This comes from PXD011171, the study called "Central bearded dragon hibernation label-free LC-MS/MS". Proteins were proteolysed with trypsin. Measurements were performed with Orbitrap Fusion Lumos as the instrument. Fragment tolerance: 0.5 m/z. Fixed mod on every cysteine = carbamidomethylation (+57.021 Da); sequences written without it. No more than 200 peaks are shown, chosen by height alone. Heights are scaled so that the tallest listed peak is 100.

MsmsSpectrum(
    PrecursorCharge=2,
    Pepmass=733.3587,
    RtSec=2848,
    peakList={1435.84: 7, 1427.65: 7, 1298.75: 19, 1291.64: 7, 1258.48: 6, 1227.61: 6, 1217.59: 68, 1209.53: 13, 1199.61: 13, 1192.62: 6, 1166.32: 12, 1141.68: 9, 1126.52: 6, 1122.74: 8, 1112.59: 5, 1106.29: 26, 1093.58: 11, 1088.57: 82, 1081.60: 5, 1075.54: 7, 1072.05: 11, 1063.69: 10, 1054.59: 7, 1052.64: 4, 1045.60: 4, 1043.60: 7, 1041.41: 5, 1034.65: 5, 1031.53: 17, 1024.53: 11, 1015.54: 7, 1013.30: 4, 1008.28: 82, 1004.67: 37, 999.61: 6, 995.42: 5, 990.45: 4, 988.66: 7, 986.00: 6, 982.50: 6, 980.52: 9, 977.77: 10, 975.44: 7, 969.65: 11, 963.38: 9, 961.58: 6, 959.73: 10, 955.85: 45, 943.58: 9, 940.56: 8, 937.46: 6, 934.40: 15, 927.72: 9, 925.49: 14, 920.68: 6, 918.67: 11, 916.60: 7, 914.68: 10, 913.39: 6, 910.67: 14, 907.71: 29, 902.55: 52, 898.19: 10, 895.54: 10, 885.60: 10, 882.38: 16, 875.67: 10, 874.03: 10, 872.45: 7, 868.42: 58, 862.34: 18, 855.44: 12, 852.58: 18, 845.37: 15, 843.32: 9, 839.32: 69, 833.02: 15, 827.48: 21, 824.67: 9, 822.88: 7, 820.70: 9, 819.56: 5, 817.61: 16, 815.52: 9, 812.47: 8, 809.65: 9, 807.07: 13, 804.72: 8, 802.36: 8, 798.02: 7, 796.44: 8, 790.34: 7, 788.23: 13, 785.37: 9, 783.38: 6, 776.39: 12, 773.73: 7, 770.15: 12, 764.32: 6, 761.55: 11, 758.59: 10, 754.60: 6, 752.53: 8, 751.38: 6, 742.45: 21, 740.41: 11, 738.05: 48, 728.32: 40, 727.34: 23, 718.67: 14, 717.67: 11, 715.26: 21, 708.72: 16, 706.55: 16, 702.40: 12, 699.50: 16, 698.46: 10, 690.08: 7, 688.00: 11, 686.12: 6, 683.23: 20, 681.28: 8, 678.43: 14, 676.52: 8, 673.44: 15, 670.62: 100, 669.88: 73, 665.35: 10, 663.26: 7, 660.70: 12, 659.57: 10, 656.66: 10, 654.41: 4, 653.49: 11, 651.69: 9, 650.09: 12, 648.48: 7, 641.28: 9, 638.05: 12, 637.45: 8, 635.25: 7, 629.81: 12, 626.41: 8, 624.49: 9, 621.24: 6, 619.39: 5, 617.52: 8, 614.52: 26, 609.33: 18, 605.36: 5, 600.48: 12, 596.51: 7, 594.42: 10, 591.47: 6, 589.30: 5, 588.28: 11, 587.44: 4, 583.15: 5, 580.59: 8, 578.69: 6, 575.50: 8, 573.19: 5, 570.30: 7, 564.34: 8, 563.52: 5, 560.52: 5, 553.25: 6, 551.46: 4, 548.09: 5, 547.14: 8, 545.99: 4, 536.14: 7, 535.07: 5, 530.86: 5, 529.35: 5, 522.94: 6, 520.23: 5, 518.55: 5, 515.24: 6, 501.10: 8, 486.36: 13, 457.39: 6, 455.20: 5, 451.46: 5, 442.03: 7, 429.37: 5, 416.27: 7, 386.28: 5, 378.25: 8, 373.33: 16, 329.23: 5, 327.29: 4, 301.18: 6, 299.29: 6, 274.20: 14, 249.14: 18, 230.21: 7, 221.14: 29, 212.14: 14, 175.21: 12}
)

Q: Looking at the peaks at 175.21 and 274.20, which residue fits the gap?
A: The gap comes to 98.99. The residue that fits is valine (V), residue mass 99.07.

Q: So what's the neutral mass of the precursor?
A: 1464.703 Da, the result of (m/z minus 1.00728) times 2.

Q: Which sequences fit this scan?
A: TFEGECQQLVVR, confident, 99%

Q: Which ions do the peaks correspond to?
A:
175.21 y1
274.20 y2
373.33 y3
486.36 y4
614.52 y5
742.45 y6
902.55 y7
1031.53 y8
1088.57 y9
1217.59 y10
609.33 y10^2
249.14 b2
378.25 b3
564.34 b5
1192.62 b10
1291.64 b11
1199.61 y10-H2O
963.38 b8-NH3
1075.54 b9-H2O
221.14 a2

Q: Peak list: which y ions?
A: y1, y2, y3, y4, y5, y6, y7, y8, y9 and y10.

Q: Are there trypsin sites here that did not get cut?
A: No missed cleavages.